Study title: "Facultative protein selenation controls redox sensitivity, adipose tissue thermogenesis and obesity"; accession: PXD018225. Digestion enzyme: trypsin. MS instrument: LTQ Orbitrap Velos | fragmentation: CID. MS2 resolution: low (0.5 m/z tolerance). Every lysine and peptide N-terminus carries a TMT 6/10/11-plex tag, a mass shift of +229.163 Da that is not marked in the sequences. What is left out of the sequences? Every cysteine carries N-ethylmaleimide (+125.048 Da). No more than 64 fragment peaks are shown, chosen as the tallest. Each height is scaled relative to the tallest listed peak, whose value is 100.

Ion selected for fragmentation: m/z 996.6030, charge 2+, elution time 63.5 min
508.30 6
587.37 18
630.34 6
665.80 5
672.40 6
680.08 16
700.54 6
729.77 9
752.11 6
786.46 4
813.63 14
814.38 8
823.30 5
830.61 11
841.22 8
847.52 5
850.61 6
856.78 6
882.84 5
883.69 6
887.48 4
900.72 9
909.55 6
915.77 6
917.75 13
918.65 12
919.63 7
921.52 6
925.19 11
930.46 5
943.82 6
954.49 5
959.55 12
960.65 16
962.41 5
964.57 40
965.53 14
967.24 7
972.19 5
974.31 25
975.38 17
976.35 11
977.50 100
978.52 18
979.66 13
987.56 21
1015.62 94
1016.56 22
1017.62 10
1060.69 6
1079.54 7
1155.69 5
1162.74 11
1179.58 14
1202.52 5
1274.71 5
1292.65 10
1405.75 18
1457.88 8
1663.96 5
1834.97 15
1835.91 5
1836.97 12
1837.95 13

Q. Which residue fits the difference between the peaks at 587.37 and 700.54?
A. The two peaks differ by 113.17; this matches leucine or isoleucine (L/I), residue mass 113.08.

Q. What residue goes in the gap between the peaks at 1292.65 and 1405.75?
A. Between the peaks lies a gap of 113.10, matching leucine or isoleucine (L/I), for which the residue mass is 113.08.

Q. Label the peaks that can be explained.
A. [(830.61, "y(8)"), (977.50, "y(9) +F"), (1179.58, "y(11) +SD"), (1292.65, "y(12) +L"), (1405.75, "y(13) +L"), (587.37, "b(1) +K"), (700.54, "b(2) +L"), (813.63, "b(3) +L"), (1015.62, "b(5) +SD"), (1162.74, "b(6) +F"), (630.34, "b(7)^2 +P"), (680.08, "b(8)^2 +V"), (1457.88, "b(9) +V"), (909.55, "b(13)^2"), (959.55, "y(9)-18"), (1274.71, "y(12)-18"), (883.69, "b(4)-17"), (672.40, "a(2)"), (900.72, "b(4) or b(13)-18^2"), (978.52, "y(9) isotope"), (1016.56, "b(5) isotope")]

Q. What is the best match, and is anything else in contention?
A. KLLSDFPVVSTATR [99%]

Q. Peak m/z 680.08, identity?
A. At m/z 680.08: b(8)^2, corresponding to the first 8 residues (KLLSDFPV), charge 2+.